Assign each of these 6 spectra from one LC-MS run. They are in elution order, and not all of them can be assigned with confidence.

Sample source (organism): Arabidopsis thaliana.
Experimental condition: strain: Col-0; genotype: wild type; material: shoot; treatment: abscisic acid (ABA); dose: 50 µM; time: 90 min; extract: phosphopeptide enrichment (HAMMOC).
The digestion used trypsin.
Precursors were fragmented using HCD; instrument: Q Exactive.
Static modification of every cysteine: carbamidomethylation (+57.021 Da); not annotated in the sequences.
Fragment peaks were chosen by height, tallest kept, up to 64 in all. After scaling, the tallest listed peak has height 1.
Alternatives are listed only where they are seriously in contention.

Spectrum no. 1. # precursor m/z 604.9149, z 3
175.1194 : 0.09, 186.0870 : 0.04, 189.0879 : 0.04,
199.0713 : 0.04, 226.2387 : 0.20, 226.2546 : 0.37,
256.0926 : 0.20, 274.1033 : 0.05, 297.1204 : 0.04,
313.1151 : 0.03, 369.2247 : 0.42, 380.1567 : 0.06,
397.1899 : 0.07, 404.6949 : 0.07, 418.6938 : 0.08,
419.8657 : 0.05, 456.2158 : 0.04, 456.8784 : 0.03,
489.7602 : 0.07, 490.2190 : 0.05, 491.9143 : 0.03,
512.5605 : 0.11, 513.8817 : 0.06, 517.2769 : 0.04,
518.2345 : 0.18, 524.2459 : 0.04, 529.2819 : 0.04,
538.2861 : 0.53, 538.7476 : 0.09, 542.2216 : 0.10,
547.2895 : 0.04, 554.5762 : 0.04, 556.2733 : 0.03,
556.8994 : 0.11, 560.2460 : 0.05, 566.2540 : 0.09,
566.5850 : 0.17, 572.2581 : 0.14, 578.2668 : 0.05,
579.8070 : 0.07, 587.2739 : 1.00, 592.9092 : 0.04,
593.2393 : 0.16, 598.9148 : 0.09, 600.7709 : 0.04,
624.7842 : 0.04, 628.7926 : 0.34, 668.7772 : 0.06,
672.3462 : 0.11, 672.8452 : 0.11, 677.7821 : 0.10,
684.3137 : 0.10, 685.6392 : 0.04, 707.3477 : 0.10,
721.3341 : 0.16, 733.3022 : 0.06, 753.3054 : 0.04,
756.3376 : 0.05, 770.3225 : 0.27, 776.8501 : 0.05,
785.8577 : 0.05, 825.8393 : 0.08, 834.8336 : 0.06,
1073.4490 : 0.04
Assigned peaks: 175.1194 y1; 369.2247 y3; 397.1899 y6^2+; 490.2190 y8^2+; 538.7476 y9^2+; 587.2739 y10^2+; 677.7821 y11^2+; 770.3225 y13^2+; 513.8817 y13^3+; 556.8994 y14^3+; 274.1033 b3; 489.7602 y9-98^2+; 538.2861 y10-98^2+; 578.2668 y10-18^2+; 628.7926 y11-98^2+; 668.7772 y11-18^2+; 733.3022 y12-17^2+; 721.3341 y13-98^2+; 785.8577 y14-98^2+; 825.8393 y14-18^2+; 256.0926 b3-18; 313.1151 b4-18; 542.2216 b6-98; 572.2581 prec-98^3+; 598.9148 prec-18^3+; 186.0870 int GQ
Proposed peptides: {"GSEGQT(ph)PPGESRT(ph)PPR": 0.75, "GSEGQT(ph)PPGES(ph)RTPPR": 0.20}
These differ only in where the modification sits.
Protein match: Probable inactive receptor kinase At2g26730 (At2g26730, O48788)
Taxon: Arabidopsis thaliana

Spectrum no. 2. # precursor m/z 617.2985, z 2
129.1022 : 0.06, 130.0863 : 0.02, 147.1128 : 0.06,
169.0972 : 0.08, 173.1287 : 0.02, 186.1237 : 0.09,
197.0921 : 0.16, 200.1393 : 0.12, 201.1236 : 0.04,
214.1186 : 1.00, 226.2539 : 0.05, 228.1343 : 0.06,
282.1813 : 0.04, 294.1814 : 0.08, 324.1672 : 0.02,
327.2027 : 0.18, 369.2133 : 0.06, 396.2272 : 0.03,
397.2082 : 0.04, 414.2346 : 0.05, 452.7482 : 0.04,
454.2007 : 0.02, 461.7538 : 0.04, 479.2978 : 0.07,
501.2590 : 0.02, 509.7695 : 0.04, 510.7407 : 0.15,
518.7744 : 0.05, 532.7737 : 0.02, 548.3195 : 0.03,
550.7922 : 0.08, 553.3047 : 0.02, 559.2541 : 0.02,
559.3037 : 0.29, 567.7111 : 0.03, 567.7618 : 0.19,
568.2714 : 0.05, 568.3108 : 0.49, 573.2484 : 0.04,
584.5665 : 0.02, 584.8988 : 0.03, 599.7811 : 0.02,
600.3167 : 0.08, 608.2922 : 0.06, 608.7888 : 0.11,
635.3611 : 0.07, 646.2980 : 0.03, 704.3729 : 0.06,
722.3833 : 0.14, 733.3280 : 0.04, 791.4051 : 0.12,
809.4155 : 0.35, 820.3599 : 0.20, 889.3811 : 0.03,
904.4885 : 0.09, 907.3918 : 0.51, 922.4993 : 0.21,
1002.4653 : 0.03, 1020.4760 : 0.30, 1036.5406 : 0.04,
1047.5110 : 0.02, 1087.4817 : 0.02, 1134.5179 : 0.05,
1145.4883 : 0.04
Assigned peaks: 147.1128 y1; 294.1814 y2; 479.2978 y4; 646.2980 y5; 733.3280 y6; 820.3599 y7; 907.3918 y8; 454.2007 y8^2+; 1020.4760 y9; 510.7407 y9^2+; 1134.5179 y10; 567.7618 y10^2+; 214.1186 b2; 327.2027 b3; 414.2346 b4; 1087.4817 b10; 129.1022 y1-18; 130.0863 y1-17; 548.3195 y5-98; 722.3833 y7-98; 809.4155 y8-98; 889.3811 y8-18; 922.4993 y9-98; 1002.4653 y9-18; 461.7538 y9-98^2+; 1036.5406 y10-98; 518.7744 y10-98^2+; 559.2541 y10-17^2+; 197.0921 b2-17; 396.2272 b4-18; 397.2082 b4-17; 186.1237 a2; 568.3108 prec-98^2+; 608.2922 prec-18^2+; 608.7888 prec-17^2+; 173.1287 int LS-28; 200.1393 int NL-28; 201.1236 int LS; 228.1343 int NL
Proposed peptides: {"VNLSSSS(ph)GKFK": 0.95}
Cleavages seen: 9 of 10
Stretches of unproven order: G8-K9

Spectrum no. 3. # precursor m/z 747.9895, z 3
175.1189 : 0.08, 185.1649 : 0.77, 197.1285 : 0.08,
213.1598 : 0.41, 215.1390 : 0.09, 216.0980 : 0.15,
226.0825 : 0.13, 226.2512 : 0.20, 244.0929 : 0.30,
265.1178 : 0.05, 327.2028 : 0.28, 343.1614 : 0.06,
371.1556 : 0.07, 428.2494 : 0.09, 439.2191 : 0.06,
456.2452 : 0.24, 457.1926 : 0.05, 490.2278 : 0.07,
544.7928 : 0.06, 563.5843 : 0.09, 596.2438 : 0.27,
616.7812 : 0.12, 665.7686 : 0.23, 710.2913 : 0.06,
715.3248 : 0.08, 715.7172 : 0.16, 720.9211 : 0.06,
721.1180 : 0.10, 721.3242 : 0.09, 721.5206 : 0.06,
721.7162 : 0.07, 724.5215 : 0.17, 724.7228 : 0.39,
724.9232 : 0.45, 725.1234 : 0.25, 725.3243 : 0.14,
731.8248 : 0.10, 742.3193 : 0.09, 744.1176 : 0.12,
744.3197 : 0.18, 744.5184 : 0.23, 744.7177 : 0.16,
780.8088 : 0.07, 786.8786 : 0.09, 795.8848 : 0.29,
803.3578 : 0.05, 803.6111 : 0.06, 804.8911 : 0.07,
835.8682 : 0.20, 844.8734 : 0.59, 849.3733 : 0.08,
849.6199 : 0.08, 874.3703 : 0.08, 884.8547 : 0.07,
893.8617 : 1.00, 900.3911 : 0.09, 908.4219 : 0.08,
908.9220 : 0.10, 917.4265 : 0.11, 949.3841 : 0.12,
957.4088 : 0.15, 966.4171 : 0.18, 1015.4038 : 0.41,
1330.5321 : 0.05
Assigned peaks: 175.1189 y1; 490.2278 y7^2+; 1330.5321 y10; 665.7686 y10^2+; 780.8088 y12^2+; 893.8617 y14^2+; 1015.4038 y16^2+; 710.2913 y17^3+; 213.1598 b2; 327.2028 b3; 456.2452 b4; 616.7812 y10-98^2+; 731.8248 y12-98^2+; 844.8734 y14-98^2+; 884.8547 y14-18^2+; 949.3841 y15-18^2+; 966.4171 y16-98^2+; 439.2191 b4-17; 185.1649 a2; 428.2494 a4; 715.3248 prec-98^3+; 742.3193 prec-17^3+; 216.0980 int NE-28; 226.0825 int NE-18; 244.0929 int NE; 343.1614 int VNE; 457.1926 int EPET
Proposed peptides: {"LVNEPETEPSS(ph)PQRS(ph)QQR": 0.70, "LVNEPETEPS(ph)SPQRS(ph)QQR": 0.15}
These differ only in where the modification sits.

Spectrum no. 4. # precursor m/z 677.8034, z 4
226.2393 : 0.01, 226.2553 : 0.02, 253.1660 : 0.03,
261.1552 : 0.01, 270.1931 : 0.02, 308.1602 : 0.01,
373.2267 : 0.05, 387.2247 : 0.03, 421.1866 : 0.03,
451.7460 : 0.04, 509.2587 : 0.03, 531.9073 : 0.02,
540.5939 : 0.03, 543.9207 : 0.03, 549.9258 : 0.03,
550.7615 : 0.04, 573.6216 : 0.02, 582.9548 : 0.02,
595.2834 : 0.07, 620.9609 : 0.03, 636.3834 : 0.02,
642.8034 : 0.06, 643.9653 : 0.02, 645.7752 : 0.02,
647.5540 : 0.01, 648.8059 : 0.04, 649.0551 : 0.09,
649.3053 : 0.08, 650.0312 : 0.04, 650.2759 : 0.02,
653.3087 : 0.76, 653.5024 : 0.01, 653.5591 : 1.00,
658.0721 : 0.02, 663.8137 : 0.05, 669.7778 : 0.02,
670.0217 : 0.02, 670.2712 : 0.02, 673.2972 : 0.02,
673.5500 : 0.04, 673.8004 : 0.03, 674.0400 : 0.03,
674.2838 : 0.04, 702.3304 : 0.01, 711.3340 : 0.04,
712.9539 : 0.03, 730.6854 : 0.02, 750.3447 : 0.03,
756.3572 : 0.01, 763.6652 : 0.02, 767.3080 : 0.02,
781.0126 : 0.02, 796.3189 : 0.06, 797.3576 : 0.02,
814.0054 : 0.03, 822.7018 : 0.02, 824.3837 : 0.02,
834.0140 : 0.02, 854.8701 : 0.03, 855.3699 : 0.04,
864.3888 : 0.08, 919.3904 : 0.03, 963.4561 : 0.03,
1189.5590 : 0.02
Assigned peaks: 261.1552 y2; 421.1866 y3; 750.3447 y6; 864.3888 y7; 963.4561 y8; 550.7615 y9^2+; 642.8034 y11^2+; 711.3340 y12^2+; 797.3576 y14^2+; 531.9073 y14^3+; 854.8701 y15^2+; 919.3904 y16^2+; 270.1931 b2; 702.3304 y12-18^2+; 253.1660 b2-17; 636.3834 b6-98; 387.2247 b7-98^2+; 451.7460 b8-98^2+; 509.2587 b9-98^2+; 1189.5590 b11-98; 595.2834 b11-98^2+; 663.8137 b12-98^2+; 824.3837 b15-98^2+; 653.3087 prec-98^4+; 673.2972 prec-18^4+; 673.5500 prec-17^4+; 653.5591 prec-98^4+ iso1; 673.8004 prec-17^4+ iso1; 855.3699 y15^2+ iso1
Proposed peptides: {"IRPS(ph)LSHEDGDHPSHVNSLECNK": 0.55, "IRPSLS(ph)HEDGDHPSHVNSLECNK": 0.45}
These differ only in where the modification sits.
Protein match: F16F4.11 protein (At1g21200, Q9LMN5)
Taxon: Arabidopsis thaliana

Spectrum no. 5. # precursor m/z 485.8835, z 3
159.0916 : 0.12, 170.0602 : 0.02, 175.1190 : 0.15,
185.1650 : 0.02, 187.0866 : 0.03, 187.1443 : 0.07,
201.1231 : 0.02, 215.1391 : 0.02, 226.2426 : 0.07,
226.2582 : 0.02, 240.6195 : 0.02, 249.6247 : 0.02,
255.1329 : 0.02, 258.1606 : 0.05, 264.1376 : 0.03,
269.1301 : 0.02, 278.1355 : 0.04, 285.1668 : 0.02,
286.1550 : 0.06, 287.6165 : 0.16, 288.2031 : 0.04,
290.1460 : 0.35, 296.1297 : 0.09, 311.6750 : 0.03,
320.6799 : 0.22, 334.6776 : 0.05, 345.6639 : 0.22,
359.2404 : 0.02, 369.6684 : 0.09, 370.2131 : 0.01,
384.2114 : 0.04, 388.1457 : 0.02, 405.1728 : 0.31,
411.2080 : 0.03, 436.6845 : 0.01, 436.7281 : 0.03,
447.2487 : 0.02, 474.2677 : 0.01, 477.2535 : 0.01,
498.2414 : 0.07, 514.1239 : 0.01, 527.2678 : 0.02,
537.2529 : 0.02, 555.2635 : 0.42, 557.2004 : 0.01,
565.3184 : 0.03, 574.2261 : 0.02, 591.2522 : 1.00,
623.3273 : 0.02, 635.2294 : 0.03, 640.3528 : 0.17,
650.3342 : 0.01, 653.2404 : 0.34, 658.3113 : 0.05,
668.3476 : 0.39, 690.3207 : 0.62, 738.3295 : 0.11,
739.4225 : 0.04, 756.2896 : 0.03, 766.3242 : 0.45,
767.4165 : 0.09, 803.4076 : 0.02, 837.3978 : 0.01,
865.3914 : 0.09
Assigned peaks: 175.1190 y1; 290.1460 y2; 405.1728 y3; 591.2522 y4; 296.1297 y4^2+; 690.3207 y5; 345.6639 y5^2+; 803.4076 y6; 285.1668 b2; 653.2404 b6; 766.3242 b7; 865.3914 b8; 388.1457 y3-17; 574.2261 y4-17; 287.6165 y4-17^2+; 537.2529 y10-98^2+; 411.2080 b4-98; 498.2414 b5-98; 249.6247 b5-98^2+; 555.2635 b6-98; 635.2294 b6-18; 278.1355 b6-98^2+; 668.3476 b7-98; 334.6776 b7-98^2+; 767.4165 b8-98; 384.2114 b8-98^2+; 477.2535 b9-98^2+; 738.3295 a7; 837.3978 a8; 258.1606 int VW-28; 286.1550 int VW; 159.0916 W immonium
Proposed peptides: {"RQGS(ph)SGIVWDDR": 0.90, "RQGSS(ph)GIVWDDR": 0.10}
These differ only in where the modification sits.
Cleavages seen: 7 of 11
Stretches of unproven order: R1-Q2, G3-G6

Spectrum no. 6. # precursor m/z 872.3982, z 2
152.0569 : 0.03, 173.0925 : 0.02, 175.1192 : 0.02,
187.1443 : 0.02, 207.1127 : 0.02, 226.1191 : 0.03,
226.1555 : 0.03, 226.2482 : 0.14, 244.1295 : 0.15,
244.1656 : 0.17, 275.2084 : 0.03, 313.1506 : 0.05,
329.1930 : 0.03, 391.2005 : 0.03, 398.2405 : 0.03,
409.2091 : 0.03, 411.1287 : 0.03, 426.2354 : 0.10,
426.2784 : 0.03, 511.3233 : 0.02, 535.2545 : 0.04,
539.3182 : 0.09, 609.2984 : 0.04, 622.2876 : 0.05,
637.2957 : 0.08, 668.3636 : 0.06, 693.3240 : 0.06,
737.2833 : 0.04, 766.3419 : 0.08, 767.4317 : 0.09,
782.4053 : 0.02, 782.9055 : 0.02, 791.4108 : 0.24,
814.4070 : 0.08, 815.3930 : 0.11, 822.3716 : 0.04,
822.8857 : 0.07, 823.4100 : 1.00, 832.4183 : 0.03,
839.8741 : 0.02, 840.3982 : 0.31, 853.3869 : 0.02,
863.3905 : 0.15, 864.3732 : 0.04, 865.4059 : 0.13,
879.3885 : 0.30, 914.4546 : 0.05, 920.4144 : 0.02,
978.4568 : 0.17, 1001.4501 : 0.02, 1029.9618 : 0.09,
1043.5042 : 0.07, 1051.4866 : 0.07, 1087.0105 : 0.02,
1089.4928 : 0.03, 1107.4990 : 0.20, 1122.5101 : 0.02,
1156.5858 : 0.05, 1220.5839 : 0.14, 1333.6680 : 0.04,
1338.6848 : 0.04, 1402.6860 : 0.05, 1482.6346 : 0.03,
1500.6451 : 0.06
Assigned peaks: 244.1656 y2; 391.2005 y3; 535.2545 y5; 622.2876 y6; 693.3240 y7; 822.3716 y8; 879.3885 y9; 978.4568 y10; 1107.4990 y11; 1220.5839 y12; 1333.6680 y13; 244.1295 b2; 411.1287 b3; 637.2957 b5; 766.3419 b6; 865.4059 b7; 1122.5101 b10; 226.1555 y2-18; 815.3930 y9-64; 914.4546 y10-64; 1043.5042 y11-64; 1089.4928 y11-18; 1156.5858 y12-64; 1402.6860 y14-98; 226.1191 b2-18; 313.1506 b3-98; 426.2354 b4-98; 539.3182 b5-98; 668.3636 b6-98; 767.4317 b7-98; 609.2984 a5; 823.4100 prec-98^2+; 840.3982 prec-64^2+; 863.3905 prec-18^2+
Proposed peptides: {"KDS(ph)IIEVGEASGSM(ox)PK": 0.99}
Cleavages seen: 12 of 15
Stretches of unproven order: K1-D2, G12-S13, P15-K16